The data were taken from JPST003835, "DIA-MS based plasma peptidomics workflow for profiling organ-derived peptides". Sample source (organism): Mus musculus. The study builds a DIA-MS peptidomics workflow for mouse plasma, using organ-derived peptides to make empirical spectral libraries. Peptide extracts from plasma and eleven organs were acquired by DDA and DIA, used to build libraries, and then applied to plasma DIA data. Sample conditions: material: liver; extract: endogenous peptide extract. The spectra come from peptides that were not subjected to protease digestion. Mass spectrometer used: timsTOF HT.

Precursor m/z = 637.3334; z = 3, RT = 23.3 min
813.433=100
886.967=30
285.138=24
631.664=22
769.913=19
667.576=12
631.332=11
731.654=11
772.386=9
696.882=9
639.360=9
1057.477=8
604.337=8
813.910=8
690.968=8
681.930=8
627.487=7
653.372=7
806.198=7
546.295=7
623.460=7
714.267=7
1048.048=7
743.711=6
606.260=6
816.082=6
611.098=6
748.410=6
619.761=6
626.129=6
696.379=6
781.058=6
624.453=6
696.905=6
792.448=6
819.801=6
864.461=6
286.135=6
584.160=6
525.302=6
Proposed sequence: HFSFSVPNGQPRPRNLG
Assignment confidence: good, 90%
Alternatives: none found
Mods: none; Chemical formula: C85H128N28O23; Monoisotopic mass: 1908.9707 Da; Intensity explained: 54%; Backbone bonds with an ion: 5 of 16; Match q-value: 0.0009; From protein: Cytochrome P450 2D10 (Cyp2d10, P24456); Neutral mass: 1908.978 Da; Residues whose order the peaks leave open: V6-G17
Peaks accounted for: y13++ 696.379, y14++ +F 769.913, y15++ +S 813.433, y16++ +F 886.967, b2 +HF 285.138, b5 +SFS 606.260, y7-NH3 792.448, y10-NH3++ 546.295, precursor-H2O+++ 631.332, precursor-NH3+++ 631.664, y13++ iso1 696.882